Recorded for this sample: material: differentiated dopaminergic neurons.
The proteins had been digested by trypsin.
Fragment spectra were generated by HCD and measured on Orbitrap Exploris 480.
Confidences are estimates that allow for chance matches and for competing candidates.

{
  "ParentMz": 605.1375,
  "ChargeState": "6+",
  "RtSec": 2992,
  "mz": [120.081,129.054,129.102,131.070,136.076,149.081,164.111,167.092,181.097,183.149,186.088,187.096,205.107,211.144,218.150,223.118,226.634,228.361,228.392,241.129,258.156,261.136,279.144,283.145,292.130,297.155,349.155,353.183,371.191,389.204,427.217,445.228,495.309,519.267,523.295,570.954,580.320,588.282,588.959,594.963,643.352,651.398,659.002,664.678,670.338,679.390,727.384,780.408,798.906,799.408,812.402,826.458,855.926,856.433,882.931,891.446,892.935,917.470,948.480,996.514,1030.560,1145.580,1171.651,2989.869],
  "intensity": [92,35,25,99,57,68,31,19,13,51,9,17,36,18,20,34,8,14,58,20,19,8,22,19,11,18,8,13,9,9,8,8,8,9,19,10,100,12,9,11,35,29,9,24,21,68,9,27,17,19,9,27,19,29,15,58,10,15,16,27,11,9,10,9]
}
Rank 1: RTPPAGVFYQGWSATPITN[Deamidated]GALGHDIHHPRGDAK (likely, 75%) / RTPPAGVFYQ[Deamidated]GWSATPITNGALGHDIHHPRGDAK (long shot, 5%) / RTPPAGVFYQGWSATPITNGALGHDIHHPRGDAK selected as M+1 (long shot, 5%)
Deamidation and a 13C precursor both add about 1 Da.
What each peak is for the leading candidate: 580.320: b6, 120.081: imm F, 679.390: b7, 136.076: imm Y, 643.352: y6, 651.398: a7, 826.458: b8, 780.408: y7, 129.102: y1-18, 670.338: y12^2, 218.150: y2, 241.129: b2-17, 167.092: y3^2, 523.295: b5, 258.156: b2, 917.470: y8, 1030.560: y9, 1145.580: y10, 427.217: int. PITN[Deamidated], 226.634: b4^2